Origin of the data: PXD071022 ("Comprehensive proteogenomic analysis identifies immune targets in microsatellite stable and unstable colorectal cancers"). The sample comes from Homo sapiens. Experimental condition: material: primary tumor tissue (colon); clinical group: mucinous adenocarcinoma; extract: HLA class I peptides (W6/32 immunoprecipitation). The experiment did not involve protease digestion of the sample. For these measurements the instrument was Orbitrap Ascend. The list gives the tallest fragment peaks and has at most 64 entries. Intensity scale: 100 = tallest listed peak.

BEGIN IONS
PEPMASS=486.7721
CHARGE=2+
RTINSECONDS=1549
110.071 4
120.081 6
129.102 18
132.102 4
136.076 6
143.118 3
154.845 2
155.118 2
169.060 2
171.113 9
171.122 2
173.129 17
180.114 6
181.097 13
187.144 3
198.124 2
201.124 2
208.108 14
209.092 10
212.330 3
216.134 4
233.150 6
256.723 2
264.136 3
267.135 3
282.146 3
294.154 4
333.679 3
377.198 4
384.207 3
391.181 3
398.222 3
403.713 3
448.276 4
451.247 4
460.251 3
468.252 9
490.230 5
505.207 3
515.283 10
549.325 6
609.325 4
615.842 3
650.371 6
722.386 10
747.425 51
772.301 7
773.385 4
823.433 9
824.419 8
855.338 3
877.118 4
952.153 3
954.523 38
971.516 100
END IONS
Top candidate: QPPTTSKTL, probability 99%
Formula: C42H73N11O15; Theoretical neutral mass: 971.5288 Da; Backbone bonds with an ion: 6 of 8; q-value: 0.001; From protein: 2-acylglycerol O-acyltransferase 3 (MOGAT3, Q86VF5); Residues: 8-16; Residues whose order the peaks leave open: Q1-P2, S6-K7
Fragment annotation: y7 = 747.425 | b2-H2O = 208.108 | b2-NH3 = 209.092 | internal-PTTSK = 515.283 | b7-H2O = 722.386 | b8-H2O = 823.433 | b8-NH3 = 824.419 | y5 = 549.325 | y6 = 650.371 | y2 = 233.150 | y1 = 132.102 | y4 = 448.276 | a2 = 198.124